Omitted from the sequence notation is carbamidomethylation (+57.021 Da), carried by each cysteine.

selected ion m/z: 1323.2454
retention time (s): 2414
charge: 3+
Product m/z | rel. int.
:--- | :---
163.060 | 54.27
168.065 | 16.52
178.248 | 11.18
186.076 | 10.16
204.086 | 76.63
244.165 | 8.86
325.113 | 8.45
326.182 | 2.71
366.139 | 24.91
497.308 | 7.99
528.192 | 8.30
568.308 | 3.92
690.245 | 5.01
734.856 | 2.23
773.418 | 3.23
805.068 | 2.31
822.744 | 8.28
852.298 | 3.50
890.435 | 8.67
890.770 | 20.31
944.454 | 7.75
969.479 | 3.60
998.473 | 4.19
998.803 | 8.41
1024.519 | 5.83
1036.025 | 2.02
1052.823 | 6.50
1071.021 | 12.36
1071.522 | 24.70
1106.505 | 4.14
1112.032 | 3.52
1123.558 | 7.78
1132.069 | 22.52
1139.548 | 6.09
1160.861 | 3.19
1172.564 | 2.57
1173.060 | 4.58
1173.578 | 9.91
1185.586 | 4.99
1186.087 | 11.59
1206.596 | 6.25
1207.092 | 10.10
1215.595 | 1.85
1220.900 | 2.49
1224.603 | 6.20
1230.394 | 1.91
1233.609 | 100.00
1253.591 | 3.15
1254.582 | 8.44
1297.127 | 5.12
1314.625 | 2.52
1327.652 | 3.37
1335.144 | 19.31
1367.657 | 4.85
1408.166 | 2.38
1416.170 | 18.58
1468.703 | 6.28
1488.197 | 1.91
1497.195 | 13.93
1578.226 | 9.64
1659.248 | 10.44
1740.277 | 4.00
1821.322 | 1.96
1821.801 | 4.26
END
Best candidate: LEN(HexNAc6Hex5)LTLDDNHFEGPVPK isolated at M+1, probable, 90%
Modifications: an N-glycan of composition HexNAc6Hex5 on N3; Calculated monoisotopic mass: 3965.6934 Da; Bonds covered: 8 of 16; Observed mass: 3966.714 Da (M+1 peak); Order taken from the database: L1-L4, N9-H10, F11-E12, G13-V15, P16-K17
Ion assignments: 244.17 y2, 497.31 y5, 773.42 y7, 1024.52 y9, 1139.55 y10, 1254.58 y11, 1367.66 y12, 1468.70 y13, 734.86 y13++, 168.07 HexNAc-2H2O oxonium, 186.08 HexNAc-H2O oxonium, 204.09 HexNAc oxonium, 366.14 HexHexNAc oxonium, 528.19 Hex2HexNAc oxonium, 969.48 Y0++, 1071.02 Y1++, 1172.56 Y2++, 1253.59 Y3++, 1071.52 Y1++ iso1, 1173.06 Y2++ iso1

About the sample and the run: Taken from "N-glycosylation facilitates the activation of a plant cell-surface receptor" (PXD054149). The sample was obtained from Arabidopsis thaliana. The sample: material: seedlings, MIK2-HA gel band; genotype: 35S::MIK2-HA overexpression; time: 2 weeks; medium: 1/2 MS plates; extract: anti-HA immunoprecipitation, in-gel trypsin digest. Cleavage enzyme: trypsin. The instrument in this experiment was Orbitrap Fusion Lumos; ions were fragmented by HCD.